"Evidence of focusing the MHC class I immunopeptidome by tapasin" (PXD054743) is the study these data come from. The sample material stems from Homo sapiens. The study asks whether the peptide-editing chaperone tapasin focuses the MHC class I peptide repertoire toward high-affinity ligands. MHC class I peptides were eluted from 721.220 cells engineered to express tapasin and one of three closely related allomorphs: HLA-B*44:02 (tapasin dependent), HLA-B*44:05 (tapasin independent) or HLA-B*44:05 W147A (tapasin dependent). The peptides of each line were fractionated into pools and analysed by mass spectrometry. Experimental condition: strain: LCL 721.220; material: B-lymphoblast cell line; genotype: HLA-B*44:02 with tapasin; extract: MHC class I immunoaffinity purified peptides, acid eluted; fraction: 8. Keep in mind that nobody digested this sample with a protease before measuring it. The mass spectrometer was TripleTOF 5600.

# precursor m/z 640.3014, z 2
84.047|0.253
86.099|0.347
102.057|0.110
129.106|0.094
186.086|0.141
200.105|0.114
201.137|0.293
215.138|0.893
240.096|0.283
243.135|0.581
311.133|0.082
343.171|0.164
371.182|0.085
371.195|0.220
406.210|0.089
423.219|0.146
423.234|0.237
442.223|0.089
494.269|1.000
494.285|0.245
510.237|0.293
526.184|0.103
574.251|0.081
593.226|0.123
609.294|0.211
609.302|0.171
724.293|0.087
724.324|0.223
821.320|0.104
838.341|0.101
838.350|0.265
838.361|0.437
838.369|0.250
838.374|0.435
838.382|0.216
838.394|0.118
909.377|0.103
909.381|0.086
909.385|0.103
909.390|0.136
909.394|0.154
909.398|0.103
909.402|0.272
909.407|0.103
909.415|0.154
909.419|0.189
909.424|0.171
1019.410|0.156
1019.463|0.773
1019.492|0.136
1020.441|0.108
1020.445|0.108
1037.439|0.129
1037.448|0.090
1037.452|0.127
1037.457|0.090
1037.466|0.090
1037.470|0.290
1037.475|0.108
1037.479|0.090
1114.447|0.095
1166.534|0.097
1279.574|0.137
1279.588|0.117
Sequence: LEQANDDARTF [0.99]
Modifications: none
Elemental formula: C53H82N16O21
Calculated mass: 1278.5840 Da
Intensity explained: 46%
Bond coverage: 7 of 10
Protein: Trafficking protein particle complex subunit 5 (TRAPPC5, Q8IUR0)
Location: 105-115
Observed mass: 1278.588 Da
Order not fixed by the main ion series: L1-E2, R9-F11
Assignments: 86.099 (Imm-L/I); 186.086 (int AN); 200.105 (int QA); 215.138 (a2); 243.135 (b2); 343.171 (int DAR); 371.195 (b3); 406.210 (y3-NH3); 423.234 (y3); 442.223 (b4); 494.269 (y4); 510.237 (y9-H2O++); 609.302 (y5); 724.324 (y6); 838.369 (y7); 909.407 (y8); 1019.463 (y9-H2O); 1020.441 (y9-NH3); 1037.466 (y9); 1279.588 (p)